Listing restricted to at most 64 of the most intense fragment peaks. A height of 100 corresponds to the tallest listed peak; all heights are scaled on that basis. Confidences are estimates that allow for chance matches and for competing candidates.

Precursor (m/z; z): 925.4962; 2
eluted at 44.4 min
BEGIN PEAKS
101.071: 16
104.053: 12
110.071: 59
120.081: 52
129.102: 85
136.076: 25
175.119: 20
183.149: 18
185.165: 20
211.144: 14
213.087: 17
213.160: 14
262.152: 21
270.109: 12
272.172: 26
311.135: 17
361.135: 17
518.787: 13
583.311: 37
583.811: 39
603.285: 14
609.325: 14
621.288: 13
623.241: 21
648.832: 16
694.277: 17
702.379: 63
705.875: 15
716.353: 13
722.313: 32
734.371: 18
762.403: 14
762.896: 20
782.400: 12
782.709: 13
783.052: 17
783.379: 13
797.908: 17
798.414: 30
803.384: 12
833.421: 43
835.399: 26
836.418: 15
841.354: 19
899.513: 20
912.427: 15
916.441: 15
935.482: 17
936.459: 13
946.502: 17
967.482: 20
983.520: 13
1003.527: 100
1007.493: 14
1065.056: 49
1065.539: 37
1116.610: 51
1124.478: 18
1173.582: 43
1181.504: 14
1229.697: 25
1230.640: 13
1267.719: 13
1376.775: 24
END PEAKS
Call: GTSDIFLLGIMPQGSSVK
Confidence in the match: high, 90%
Modifications: none
Chemical formula: C82H136N20O26S
Theoretical neutral mass: 1848.9655 Da
Precursor mass error: +6.7 ppm
Matched intensity: 35%
From protein: HlyD family efflux transporter periplasmic adaptor subunit (Amuc_0694, B2UPZ6)
Organism: Akkermansia muciniphila
Neutral mass: 1848.978 Da
Matched peaks:
101.071  immonium Q
104.053  immonium M
120.081  immonium F
129.102  y1-H2O
361.135  b4
603.285  b6-H2O
621.288  b6
702.379  y7
734.371  b7
833.421  y8
946.502  y9
1003.527  y10
1116.610  y11
1229.697  y12
1376.775  y13

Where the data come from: The sample is from Akkermansia muciniphila ATCC BAA-835. The sample: strain: MucT (ATCC BAA-835); material: cells; medium: basal medium; treatment: vehicle control; time: 12 h. Digestion of the proteins employed trypsin. Acquired on Orbitrap Exploris 480 with HCD.